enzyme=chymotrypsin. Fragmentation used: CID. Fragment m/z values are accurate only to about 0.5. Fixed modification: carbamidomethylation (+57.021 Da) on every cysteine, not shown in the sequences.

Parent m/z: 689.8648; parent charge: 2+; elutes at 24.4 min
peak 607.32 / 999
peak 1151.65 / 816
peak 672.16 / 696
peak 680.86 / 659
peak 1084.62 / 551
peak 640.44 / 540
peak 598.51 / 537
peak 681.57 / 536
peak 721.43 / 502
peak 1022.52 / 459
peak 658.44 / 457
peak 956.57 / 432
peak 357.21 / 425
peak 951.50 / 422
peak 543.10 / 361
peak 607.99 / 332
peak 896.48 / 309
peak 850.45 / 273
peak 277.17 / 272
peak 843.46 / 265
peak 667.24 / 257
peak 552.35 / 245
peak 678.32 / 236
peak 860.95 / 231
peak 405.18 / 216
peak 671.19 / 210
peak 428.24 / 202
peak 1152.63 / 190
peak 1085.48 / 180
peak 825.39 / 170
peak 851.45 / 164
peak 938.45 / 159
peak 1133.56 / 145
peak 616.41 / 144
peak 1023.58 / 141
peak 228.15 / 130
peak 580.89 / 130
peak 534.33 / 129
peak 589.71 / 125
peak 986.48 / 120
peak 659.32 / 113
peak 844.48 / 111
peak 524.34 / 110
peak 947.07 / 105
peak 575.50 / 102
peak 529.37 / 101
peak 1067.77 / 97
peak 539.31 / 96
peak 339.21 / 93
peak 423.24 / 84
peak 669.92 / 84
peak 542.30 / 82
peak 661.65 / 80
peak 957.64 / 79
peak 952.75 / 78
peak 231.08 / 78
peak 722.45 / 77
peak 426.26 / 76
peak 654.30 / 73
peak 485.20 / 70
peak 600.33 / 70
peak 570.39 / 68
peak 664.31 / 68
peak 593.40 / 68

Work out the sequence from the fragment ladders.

The precursor at m/z 689.8648, charge 2+, has a neutral mass of 1377.715 Da.

In the y series, reading runs from the C-terminus and begins at water plus a proton (19.018):
y 423.24: +404.22 = residues left unassigned
y 664.31: +241.07 = possibly K/Q + L/I
y 721.43: +57.12 = G
y 850.45: +129.02 = E
y 951.50: +101.05 = T
y 1022.52: +71.02 = A
y 1151.65: +129.13 = E
Taking the last y ion from MH+ leaves 227.07 = possibly A + R, or K/Q + V, or L/I + N

b series, N-terminal end first, starting from the mass of a proton (1.007):
b2 228.15: +227.14 = possibly A + R, or K/Q + V, or L/I + N
b3 357.21: +129.06 = E
b4 428.24: +71.03 = A
b5 529.37: +101.13 = T
b6 658.44: +129.07 = E
b8 843.46: +185.02 = possibly A + N, or G + K/Q
b9 956.57: +113.11 = L/I
b10 1084.62: +128.05 = K/Q
From the final b ion to the full peptide (MH+, water subtracted): 276.09 = possibly E + F, or E + M(+15.99), or L/I + Y

b 843.46 plus y 664.31 differs from the neutral mass plus two protons by 128.04 = K/Q

From these steps alone: [gap 227.14]EATEG(K/Q)L(K/Q)[gap 276.09]. L stands for leucine or isoleucine, which have the same mass.

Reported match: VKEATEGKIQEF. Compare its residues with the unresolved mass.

227.14 Da is VK, whose residues add up to 227.163.
276.09 Da is EF, whose residues add up to 276.111.
The peptide's calculated mass is 1377.714 Da.

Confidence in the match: 0.99
Fragment assignments:
423.24 y3
664.31 y5
721.43 y6
850.45 y7
951.50 y8
1022.52 y9
1151.65 y10
228.15 b2
357.21 b3
428.24 b4
529.37 b5
658.44 b6
843.46 b8
956.57 b9
1084.62 b10
543.10 b10(2+)
607.32 b11(2+)
277.17 y2-18
405.18 y3-18
1133.56 y10-18
339.21 b3-18
825.39 b8-18
938.45 b9-18
640.44 y11(2+) or b6-18
680.86 p-18(2+)
659.32 b6 iso1
722.45 y6 iso1
844.48 b8 iso1
851.45 y7 iso1
957.64 b9 iso1
1023.58 y9 iso1
1085.48 b10 iso1
1152.63 y10 iso1